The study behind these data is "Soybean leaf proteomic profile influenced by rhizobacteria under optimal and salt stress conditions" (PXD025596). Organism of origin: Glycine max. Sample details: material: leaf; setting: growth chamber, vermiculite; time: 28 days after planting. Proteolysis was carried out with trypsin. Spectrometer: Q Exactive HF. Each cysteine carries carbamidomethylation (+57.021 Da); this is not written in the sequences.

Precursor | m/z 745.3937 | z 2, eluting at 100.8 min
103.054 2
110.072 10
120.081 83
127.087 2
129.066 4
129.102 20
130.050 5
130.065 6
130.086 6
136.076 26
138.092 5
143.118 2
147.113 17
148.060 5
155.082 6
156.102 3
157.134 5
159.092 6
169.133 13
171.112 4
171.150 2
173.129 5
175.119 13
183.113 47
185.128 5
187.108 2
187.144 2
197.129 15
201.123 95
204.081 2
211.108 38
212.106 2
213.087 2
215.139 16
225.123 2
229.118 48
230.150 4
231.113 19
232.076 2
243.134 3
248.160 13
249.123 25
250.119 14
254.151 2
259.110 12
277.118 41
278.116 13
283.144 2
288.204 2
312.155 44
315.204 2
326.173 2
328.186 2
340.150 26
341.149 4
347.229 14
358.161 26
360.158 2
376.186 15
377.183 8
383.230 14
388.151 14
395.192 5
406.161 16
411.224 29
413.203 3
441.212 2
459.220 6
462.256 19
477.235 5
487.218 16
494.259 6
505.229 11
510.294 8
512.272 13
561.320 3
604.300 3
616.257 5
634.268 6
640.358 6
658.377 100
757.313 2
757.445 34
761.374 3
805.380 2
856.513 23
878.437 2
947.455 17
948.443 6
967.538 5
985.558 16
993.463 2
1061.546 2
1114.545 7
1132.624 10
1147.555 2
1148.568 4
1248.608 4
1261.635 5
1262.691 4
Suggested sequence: EVEFEVVPVDVTK
Posterior probability: 99%
Molecular formula: C68H108N14O23
Theoretical neutral mass: 1488.7712 Da
Explained intensity: 69%
Bonds covered: 11 of 12
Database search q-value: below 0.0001
Marked peaks: 147.113 y(1) | 248.160 y(2) | 347.229 y(3) | 462.256 y(4) | 561.320 y(5) | 658.377 y(6) | 757.445 y(7) | 856.513 y(8) | 985.558 y(9) | 1132.624 y(10) | 229.118 b(2) | 358.161 b(3) | 505.229 b(4) | 634.268 b(5) | 129.102 y(1)-H2O | 130.086 y(1)-NH3 | 230.150 y(2)-H2O | 967.538 y(9)-H2O | 211.108 b(2)-H2O | 340.150 b(3)-H2O | 487.218 b(4)-H2O | 616.257 b(5)-H2O | 201.123 a(2) | 477.235 a(4) | 169.133 int. VP-CO | 197.129 int. VP | 249.123 int. EF-CO | 277.118 int. EF | 312.155 int. PVD | 328.186 int. EVV | 376.186 int. VEF | 388.151 int. EFE-H2O | 406.161 int. EFE | 411.224 int. VPVD | 512.272 int. PVDVT | 120.081 imm(F)